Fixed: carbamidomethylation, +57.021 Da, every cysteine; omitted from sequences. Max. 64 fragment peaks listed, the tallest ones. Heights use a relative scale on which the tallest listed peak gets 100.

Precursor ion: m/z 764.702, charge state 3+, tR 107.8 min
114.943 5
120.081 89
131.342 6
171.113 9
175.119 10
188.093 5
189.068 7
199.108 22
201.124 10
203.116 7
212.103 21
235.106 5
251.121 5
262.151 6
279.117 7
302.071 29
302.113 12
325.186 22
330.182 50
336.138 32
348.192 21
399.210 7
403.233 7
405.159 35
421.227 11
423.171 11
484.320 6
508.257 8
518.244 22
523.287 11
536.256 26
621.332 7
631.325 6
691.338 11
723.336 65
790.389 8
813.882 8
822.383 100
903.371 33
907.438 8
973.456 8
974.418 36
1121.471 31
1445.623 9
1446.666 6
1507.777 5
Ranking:
- ISFMGLPTPNLFAGGENM(ox)HSR	95%
- LSFMGLPTPNLFAGGENM(ox)HSR	5%
Mods: oxidation on M18
Chemical formula: C100H154N28O30S2
Monoisotopic mass: 2291.0827 Da
Bonds covered: 12 of 20
Measured neutral mass: 2291.084 Da
Annotated peaks for the leading candidate: y1 +R at 175.119 | y2 +S at 262.151 | y3 +H at 399.210 | y8 at 903.371 | y9 +A at 974.418 | y10 +F at 1121.471 | y13^2+ +PNL at 723.336 | y15^2+ +PT at 822.383 | y17^2+ +GL at 907.438 | b2 +IS at 201.124 | b3 +F at 348.192 | b5 +MG at 536.256 | y13-CH4SO^2+ at 691.338 | y15-CH4SO^2+ at 790.389 | y15-NH3^2+ at 813.882 | b3-H2O at 330.182 | b5-H2O at 518.244 | b6-H2O at 631.325 | a5 at 508.257 | internal-GL at 171.113 | internal-MG at 189.068 | internal-PT at 199.108 | internal-PN at 212.103 | internal-SF at 235.106 | internal-FM-CO at 251.121 | internal-FM at 279.117 | internal-PNL at 325.186 | internal-FMG at 336.138 | internal-SFMG at 423.171 | internal-PTPNL at 523.287 | F immonium at 120.081

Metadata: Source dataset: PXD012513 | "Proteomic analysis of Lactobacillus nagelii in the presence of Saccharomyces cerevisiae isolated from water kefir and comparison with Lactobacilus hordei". Cultures TCA-precipitated, acetone washed, urea lysis with glass-bead disruption, DTT reduction, chloroacetamide alkylation, trypsin digestion, C18 desalting; nanoLC C18 120 min gradient on Q Exactive HF, data-dependent HCD, label-free. Sample details: organism: Liquorilactobacillus hordei; strain: TMW 1.1822; material: whole culture cells; treatment: none (single culture); time: 10 hour; medium: water kefir medium. Enzyme used for proteolysis: trypsin. Recorded with HCD fragmentation (instrument: Q Exactive HF).